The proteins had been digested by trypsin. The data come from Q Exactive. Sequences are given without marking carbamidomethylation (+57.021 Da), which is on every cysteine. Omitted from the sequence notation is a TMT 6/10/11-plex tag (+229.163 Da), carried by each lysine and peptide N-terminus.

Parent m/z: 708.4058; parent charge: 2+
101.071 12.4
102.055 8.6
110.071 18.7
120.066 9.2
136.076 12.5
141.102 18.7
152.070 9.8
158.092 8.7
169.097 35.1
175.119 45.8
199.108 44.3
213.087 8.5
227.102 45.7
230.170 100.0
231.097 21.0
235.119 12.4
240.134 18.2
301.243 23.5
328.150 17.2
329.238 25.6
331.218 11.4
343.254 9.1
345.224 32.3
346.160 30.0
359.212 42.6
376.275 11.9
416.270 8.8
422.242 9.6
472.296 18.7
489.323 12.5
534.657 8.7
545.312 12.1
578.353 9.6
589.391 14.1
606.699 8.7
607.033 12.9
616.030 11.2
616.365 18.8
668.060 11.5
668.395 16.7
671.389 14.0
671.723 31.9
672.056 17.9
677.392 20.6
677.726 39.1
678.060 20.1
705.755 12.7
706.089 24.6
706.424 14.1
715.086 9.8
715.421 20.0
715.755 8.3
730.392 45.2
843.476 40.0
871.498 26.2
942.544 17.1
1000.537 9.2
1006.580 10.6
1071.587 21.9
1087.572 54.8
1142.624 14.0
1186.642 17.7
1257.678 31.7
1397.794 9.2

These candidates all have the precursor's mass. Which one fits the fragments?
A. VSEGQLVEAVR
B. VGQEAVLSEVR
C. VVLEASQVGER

Candidate A: VSEGQLVEAVR.

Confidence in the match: near certain, 99%
Fragment ions: 175.119 (y1); 345.224 (y3); 871.498 (y8); 1000.537 (y9); 1087.572 (y10); 329.238 (b1); 416.270 (b2); 545.312 (b3); 730.392 (b5); 843.476 (b6); 942.544 (b7); 1071.587 (b8); 1142.624 (b9); 158.092 (y1-NH3); 301.243 (a1); 101.071 (imm. Q); 102.055 (imm. E); 230.170 (cleaved tag)